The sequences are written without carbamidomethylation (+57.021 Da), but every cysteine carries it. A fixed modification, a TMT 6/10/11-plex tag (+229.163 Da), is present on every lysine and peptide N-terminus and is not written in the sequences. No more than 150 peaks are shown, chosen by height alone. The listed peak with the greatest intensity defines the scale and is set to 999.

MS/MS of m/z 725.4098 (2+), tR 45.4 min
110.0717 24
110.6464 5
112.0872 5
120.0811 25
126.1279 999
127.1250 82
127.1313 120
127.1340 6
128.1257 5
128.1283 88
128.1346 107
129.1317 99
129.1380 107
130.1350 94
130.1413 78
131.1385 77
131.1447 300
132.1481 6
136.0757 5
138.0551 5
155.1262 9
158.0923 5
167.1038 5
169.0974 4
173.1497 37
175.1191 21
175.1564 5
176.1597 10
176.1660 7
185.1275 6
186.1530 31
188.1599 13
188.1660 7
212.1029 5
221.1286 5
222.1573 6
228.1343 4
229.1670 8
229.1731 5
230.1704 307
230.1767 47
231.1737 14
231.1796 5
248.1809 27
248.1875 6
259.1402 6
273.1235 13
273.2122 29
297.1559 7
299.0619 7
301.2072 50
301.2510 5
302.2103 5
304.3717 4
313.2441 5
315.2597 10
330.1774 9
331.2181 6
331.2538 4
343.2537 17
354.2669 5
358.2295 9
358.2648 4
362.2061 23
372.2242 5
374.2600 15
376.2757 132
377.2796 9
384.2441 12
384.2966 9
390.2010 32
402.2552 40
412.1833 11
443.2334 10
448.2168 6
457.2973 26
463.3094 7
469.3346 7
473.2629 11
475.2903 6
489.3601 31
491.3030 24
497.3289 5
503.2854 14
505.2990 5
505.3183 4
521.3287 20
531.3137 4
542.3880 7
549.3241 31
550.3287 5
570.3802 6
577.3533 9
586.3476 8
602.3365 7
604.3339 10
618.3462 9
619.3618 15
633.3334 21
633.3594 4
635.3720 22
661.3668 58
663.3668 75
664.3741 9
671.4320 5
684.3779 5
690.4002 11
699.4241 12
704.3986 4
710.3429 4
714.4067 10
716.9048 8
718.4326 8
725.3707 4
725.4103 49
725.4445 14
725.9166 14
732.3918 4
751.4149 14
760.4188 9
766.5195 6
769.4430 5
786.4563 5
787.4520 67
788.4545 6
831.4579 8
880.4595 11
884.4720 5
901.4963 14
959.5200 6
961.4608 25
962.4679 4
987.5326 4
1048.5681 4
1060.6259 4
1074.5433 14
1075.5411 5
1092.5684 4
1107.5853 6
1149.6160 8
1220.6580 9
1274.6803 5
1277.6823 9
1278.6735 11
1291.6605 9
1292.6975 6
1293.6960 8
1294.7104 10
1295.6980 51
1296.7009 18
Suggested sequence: ATFNPAQDK (confidence 99%)
Modified residues: only the fixed ones; Elemental formula: C59[13C]8H106N14[15N]2O19; Monoisotopic mass: 1448.8029 Da; Error: +1.5 ppm; Bond coverage: 8 of 8; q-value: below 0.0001; From protein: Podocalyxin (PODXL, O00592); Position in protein: 386-394; Protein's organism: Homo sapiens; Measured neutral mass: 1448.805 Da; Order not fixed by the main ion series: none
Ions assigned:
376.2757 y1
491.3030 y2
619.3618 y3
690.4002 y4
787.4520 y5
901.4963 y6
1048.5681 y7
1149.6160 y8
301.2072 b1
402.2552 b2
549.3241 b3
663.3668 b4
760.4188 b5
831.4579 b6
959.5200 b7
1074.5433 b8
358.2648 y1-H2O
602.3365 y3-NH3
769.4430 y5-H2O
884.4720 y6-NH3
384.2441 b2-H2O
531.3137 b3-H2O
273.2122 a1
374.2600 a2
521.3287 a3
635.3720 a4
725.4103 p^2
297.1559 internal PAQ
412.1833 internal PAQD
120.0811 imm. F
230.1704 whole tag
126.1279 tag reporter
127.1250 tag reporter
127.1313 tag reporter
127.1340 tag reporter
128.1257 tag reporter
128.1283 tag reporter
128.1346 tag reporter
129.1317 tag reporter
129.1380 tag reporter
130.1350 tag reporter
130.1413 tag reporter
131.1385 tag reporter
131.1447 tag reporter
132.1481 tag reporter+i
231.1737 whole tag+i
302.2103 b1+i
377.2796 y1+i
550.3287 b3+i
664.3741 b4+i
725.9166 p^2+i
788.4545 y5+i
1075.5411 b8+i

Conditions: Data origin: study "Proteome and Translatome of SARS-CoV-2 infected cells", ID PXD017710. Sample origin: Homo sapiens. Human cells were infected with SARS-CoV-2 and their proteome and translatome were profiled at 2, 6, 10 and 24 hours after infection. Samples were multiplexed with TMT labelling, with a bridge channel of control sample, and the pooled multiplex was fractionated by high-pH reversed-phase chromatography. The protease here was trypsin. Data were collected with HCD fragmentation on Q Exactive HF.